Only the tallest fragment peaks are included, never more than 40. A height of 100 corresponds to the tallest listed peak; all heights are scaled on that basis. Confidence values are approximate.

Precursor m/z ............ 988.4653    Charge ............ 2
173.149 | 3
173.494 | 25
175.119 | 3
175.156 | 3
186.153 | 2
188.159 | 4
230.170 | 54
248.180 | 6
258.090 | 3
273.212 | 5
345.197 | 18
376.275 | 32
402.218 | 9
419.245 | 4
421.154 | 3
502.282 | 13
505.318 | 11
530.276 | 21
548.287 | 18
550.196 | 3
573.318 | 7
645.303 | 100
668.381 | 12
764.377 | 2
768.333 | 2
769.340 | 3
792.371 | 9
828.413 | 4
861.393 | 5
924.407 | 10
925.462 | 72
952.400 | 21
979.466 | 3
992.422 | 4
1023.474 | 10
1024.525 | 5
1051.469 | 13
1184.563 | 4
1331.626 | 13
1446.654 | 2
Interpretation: [+229.1629]-DGQN[+0.9840]FC[+57.0215]VPC[+57.0215]YEK[+229.1629], probability 99%
Chemical formula: C80[13C]8H132N18[15N]2O27S2
Error: -3.1 ppm
Explained intensity: 83%
Backbone bonds with an ion: 11 of 11
Neutral mass: 1974.916 Da
Stretches of unproven order: none
Peak annotations: 376.275 y1, 505.318 y2, 668.381 y3, 828.413 y4, 925.462 y5, 1024.525 y6, 1184.563 y7, 1331.626 y8, 1446.654 y9, 345.197 b1, 402.218 b2, 530.276 b3, 645.303 b4, 792.371 b5, 952.400 b6, 1051.469 b7, 502.282 a3, 764.377 a5, 924.407 a6, 1023.474 a7, 979.466 parent-H2O^2, 258.090 int(PC[+57.0215]), 421.154 int(PC[+57.0215]Y), 550.196 int(PC[+57.0215]YE), 230.170 intact tag

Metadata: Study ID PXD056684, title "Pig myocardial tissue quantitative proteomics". Sample origin: Sus scrofa domesticus. The sample: strain: Large White; material: myocardial tissue. Protease used: trypsin. Fragmentation: HCD; instrument: Orbitrap Fusion.